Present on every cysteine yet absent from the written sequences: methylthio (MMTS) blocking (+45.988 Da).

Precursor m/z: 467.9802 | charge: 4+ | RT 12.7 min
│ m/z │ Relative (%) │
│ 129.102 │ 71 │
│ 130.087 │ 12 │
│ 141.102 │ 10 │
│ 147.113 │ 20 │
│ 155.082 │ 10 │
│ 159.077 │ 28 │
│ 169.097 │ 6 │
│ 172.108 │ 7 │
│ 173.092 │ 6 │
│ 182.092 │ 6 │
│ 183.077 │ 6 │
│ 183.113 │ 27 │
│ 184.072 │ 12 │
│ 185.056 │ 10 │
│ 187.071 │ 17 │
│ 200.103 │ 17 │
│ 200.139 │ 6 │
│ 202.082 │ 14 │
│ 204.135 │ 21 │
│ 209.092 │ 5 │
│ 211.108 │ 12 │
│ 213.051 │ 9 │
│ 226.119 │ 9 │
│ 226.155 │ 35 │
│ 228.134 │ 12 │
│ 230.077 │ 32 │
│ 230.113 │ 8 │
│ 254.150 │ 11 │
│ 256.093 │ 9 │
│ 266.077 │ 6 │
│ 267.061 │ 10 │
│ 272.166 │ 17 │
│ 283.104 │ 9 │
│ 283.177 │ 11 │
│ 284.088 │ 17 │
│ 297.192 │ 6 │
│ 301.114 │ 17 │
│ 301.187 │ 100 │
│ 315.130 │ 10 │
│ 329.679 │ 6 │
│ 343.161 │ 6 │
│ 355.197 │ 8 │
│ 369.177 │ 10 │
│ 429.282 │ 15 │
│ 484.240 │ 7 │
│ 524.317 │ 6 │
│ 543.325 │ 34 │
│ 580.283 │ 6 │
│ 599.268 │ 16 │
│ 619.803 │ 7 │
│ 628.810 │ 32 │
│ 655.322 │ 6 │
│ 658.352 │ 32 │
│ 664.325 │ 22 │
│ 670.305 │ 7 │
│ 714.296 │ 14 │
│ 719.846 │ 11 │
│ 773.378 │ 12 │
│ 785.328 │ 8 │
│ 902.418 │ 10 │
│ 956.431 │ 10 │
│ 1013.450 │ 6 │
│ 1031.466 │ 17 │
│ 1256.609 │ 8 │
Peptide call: LNDAQAPKEEDN[Deamidated]NKPGK
Match confidence: confident, 98%
Modified residues: deamidation on N12
Elemental formula: C77H125N23O31
Precursor error: +0.3 ppm
Share of listed intensity explained: 79%
Bonds covered: 14 of 16
Protein: Immunoglobulin G-binding protein A (spa, P38507)
Location: 320-336
Order not fixed by the main ion series: L1-N2, A4-Q5
Identified fragments:
y1: 147.113
y2: 204.135
y3: 301.187
y4: 429.282
y5: 543.325
y5^2: 272.166
y6: 658.352
y6^2: 329.679
y7: 773.378
y8: 902.418
y9: 1031.466
y10^2: 580.283
y11: 1256.609
y11^2: 628.810
y12^2: 664.325
b2: 228.134
b3: 343.161
y1-H2O: 129.102
y1-NH3: 130.087
y3-H2O: 283.177
y9-H2O: 1013.450
y11-H2O^2: 619.803
y12-H2O^2: 655.322
y13-NH3^2: 719.846
b2-NH3: 211.108
a2: 200.139
internal AP-CO: 141.102
internal PG: 155.082
internal DA-CO: 159.077
internal AP: 169.097
internal AQ-CO: 172.108
internal DA: 187.071
internal AQ: 200.103
internal ND-CO: 202.082
internal PK: 226.155
internal ND: 230.077
internal APK: 297.192
internal NDA: 301.114
internal DAQ: 315.130
internal PKE: 355.197
internal PKEE: 484.240
internal PKEED: 599.268
internal PKEEDN[Deamidated]: 714.296

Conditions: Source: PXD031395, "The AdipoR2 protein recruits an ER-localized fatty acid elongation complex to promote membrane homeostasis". The study covers Caenorhabditis elegans and Homo sapiens. Sample conditions: strain: HEK293; material: cells; extract: anti-HA immunoprecipitate; method: Q Exactive HF, HCD. The protease used was trypsin. The technique used to fragment the peptides was HCD.